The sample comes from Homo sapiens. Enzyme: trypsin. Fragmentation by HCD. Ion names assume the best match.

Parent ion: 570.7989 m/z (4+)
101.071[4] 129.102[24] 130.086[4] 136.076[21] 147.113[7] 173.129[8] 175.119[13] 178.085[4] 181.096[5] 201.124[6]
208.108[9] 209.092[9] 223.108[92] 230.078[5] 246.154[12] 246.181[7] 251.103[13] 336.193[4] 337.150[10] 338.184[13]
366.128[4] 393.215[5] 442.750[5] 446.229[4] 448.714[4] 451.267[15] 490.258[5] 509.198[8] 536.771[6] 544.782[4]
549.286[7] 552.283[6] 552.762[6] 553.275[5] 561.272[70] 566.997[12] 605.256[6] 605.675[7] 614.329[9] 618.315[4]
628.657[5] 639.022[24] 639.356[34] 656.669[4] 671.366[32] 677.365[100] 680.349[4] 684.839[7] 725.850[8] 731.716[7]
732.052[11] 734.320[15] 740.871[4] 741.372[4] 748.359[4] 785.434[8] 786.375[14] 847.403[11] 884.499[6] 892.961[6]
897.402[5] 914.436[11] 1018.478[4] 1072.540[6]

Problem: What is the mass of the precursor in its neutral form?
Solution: Subtract 1.00728 from the m/z and multiply the result by 4: 2279.166 Da.

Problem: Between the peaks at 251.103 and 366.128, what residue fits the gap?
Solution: Taking the difference yields 115.025, in agreement with aspartate (D), residue mass 115.027.

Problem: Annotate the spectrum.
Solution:
101.071 imm. Q
136.076 imm. Y
175.119 y1
223.108 a2
246.154 y2
251.103 b2
336.193 y6++
366.128 b3
393.215 y7++
442.750 y8++
446.229 y4
566.997 y15+++
639.022 y17+++
639.356 y17+++ M+1
677.365 y18+++
731.716 y19+++
732.052 y19+++ M+1
785.434 y7
884.499 y8

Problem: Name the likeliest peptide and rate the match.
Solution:
  SYDTDQGRVFVKVNPKAEAR, confident, 99%

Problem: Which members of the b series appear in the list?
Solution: b2 and b3.

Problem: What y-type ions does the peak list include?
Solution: y1, y2, y4, y6, y7, y8, y15, y17, y18 and y19.

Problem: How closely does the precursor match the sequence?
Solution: The error is +0.3 ppm, given a calculated m/z of 570.7987.

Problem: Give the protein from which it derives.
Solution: Ketosamine-3-kinase (FN3KRP, Q9HA64), residues 30 to 49.